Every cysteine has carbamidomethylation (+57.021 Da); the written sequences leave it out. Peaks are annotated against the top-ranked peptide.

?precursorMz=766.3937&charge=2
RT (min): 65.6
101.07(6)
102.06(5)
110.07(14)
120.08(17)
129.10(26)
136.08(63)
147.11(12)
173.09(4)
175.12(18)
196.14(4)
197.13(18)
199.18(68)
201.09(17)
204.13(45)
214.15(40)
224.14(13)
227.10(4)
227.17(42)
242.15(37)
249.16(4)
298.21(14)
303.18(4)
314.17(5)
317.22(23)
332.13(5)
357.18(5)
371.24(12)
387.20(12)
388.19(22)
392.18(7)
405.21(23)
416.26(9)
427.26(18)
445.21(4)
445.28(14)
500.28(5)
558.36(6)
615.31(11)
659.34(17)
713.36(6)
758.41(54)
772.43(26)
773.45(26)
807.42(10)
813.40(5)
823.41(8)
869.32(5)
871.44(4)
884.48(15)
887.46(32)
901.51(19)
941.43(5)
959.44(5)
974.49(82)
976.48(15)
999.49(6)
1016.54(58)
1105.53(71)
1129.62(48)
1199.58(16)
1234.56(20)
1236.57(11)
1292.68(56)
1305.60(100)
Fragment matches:
175.12  y1 +R
303.18  y2 +Q
416.26  y3 +L
659.34  y5 +NE
772.43  y6 +I
887.46  y7 +D
974.49  y8 +S
1105.53  y9 +M
1234.56  y10 +E
1305.60  y11 +A
227.17  b2 +LI
298.21  b3 +A
427.26  b4 +E
199.18  a2
314.17  int(IAE)
332.13  int(AEM)
357.18  int(INE)
445.21  int(IAEM)
101.07  imm(Q)
102.06  imm(E)
Suggested sequence: LIAEMSDINELQR
Chance of being right: 99%
PTMs: none | Molecular formula: C64H110N18O23S | Precursor mass error: +1.1 ppm | Matched intensity: 40% | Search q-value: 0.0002 | Residues whose order the peaks leave open: N9-E10

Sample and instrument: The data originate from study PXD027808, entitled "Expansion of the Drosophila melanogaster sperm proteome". Sampled organism(s): Drosophila melanogaster. The sample: strain: w1118; material: sperm from seminal vesicles; time: 7 days old; medium: cornmeal medium. Proteolysis was carried out with trypsin. The data come from Q Exactive.